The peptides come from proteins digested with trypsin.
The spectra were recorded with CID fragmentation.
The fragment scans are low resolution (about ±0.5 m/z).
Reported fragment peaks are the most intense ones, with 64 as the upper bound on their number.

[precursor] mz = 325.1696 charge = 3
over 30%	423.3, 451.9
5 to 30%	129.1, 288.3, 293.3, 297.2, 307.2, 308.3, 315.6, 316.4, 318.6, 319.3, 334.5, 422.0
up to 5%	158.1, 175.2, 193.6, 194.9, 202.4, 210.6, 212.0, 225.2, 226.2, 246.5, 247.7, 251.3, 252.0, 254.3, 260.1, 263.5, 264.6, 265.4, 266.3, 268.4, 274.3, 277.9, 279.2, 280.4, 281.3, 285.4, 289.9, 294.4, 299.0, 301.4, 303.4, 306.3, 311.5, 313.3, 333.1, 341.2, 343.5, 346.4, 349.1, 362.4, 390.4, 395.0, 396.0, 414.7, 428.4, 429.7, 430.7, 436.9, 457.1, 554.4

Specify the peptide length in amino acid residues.
The peptide is 9 residues long.

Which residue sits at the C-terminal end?
Lysine (K)

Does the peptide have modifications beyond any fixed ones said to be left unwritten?
No, nothing to report.

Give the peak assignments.
129.1 b2, 423.3 y7^2+, 451.9 y8^2+, 554.4 y4

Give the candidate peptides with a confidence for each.
AGGPHYLMK
P(correct): 99%
Other contenders: nothing close